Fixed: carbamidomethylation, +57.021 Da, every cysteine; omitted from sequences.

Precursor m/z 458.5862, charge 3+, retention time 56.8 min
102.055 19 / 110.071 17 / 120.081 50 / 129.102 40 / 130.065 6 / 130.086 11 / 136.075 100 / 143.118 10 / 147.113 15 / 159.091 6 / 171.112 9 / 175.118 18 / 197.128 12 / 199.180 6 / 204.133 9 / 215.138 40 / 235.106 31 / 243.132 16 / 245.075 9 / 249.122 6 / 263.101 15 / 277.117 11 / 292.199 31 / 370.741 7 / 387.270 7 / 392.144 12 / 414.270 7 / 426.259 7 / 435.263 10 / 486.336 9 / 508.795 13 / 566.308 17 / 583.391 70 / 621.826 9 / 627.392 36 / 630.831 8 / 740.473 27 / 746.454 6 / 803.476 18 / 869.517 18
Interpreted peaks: E immonium 102.055 | F immonium 120.081 | y1-H2O 129.102 | y1-NH3 130.086 | y1 147.113 | y2 204.133 | a2 215.138 | b2 243.132 | y7++ 370.741 | internal EDF 392.144 | y4 414.270 | y8-H2O++ 426.259 | y8++ 435.263 | y9++ 508.795 | y10++ 566.308 | y11-H2O++ 621.826 | y6 627.392 | y11++ 630.831 | y7 740.473 | y8 869.517
Plausible peptides: {"LEDFEIGRPLGK": 0.99}
Mods: none; Chemical formula: C62H100N16O19; Monoisotopic mass: 1372.7351 Da; Mass error: +1.2 ppm; Explained intensity: 48%; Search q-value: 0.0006; Protein's organism: Homo sapiens

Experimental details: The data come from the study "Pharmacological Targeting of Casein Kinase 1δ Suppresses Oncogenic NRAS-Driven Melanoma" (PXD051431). The analysed material came from Homo sapiens. The study asks how oncogenic NRAS Q61 mutants are stabilised in melanoma and identifies CK1δ and the deubiquitinase USP46 as regulators. Tandem affinity purification coupled to mass spectrometry was used to find interactors of FLAG-S-tagged NRAS Q61R and USP46, compared with an empty vector control, in melanoma cells. Conditions of this sample: material: cells; treatment: bait: FLAG-S-USP46; extract: tandem affinity purification (anti-FLAG then S-protein). The protease used was trypsin. Tandem mass spectra were obtained on Q Exactive by means of HCD fragmentation.